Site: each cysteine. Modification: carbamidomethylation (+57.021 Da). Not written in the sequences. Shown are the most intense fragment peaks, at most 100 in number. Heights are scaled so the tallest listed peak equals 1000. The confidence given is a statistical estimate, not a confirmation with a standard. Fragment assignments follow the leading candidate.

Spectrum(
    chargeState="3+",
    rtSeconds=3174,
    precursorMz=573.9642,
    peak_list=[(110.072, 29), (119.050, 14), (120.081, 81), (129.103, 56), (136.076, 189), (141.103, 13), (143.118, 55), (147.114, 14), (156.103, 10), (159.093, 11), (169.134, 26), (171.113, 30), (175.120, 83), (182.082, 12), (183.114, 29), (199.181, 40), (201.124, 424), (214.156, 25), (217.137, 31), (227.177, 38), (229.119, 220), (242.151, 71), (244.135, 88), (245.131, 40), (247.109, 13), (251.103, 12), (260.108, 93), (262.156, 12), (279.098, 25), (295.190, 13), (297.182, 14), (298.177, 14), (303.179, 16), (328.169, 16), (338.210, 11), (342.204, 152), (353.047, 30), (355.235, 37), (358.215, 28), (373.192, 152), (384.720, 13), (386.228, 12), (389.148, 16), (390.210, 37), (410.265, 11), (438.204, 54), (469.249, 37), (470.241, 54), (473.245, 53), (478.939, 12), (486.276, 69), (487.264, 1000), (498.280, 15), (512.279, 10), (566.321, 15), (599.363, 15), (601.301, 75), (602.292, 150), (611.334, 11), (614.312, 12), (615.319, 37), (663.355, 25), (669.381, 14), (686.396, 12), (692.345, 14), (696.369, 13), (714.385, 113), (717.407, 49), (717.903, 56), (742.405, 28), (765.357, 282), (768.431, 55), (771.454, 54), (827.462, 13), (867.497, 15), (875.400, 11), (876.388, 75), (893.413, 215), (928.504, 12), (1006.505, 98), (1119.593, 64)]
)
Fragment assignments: 175.120 -> y1 | 303.179 -> y2 | 390.210 -> y3 | 487.264 -> y4 | 244.135 -> y4^2 | 602.292 -> y5 | 765.357 -> y6 | 893.413 -> y7 | 1006.505 -> y8 | 1119.593 -> y9 | 229.119 -> b2 | 342.204 -> b3 | 473.245 -> b4 | 601.301 -> b5 | 714.385 -> b6 | 469.249 -> y4-H2O | 470.241 -> y4-NH3 | 875.400 -> y7-H2O | 876.388 -> y7-NH3 | 438.204 -> y7-H2O^2 | 615.319 -> y10-H2O^2 | 201.124 -> a2 | 686.396 -> a6 | 199.181 -> int(LL-CO) | 214.156 -> int(QL-CO) | 217.137 -> int(LM-CO) | 227.177 -> int(LL) | 242.151 -> int(QL) | 245.131 -> int(LM) | 251.103 -> int(YD-CO) | 260.108 -> int(MQ) | 279.098 -> int(YD) | 355.235 -> int(QLL) | 358.215 -> int(LLM) | 373.192 -> int(LMQ) | 486.276 -> int(LLMQ) | 136.076 -> Y immonium
Candidate sequences:
- DLLMQLLQYDPSQR | firm
Mods: none
Theoretical neutral mass: 1718.8662 Da
Bonds covered: 12 of 13
Protein: Cyclin-dependent kinase 3 (CDK3, Q00526)
Observed mass: 1718.871 Da
Stretches of unproven order: D1-L2

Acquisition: The specimen is from Homo sapiens. The protein sample was treated with trypsin for digestion. Fragmentation | HCD.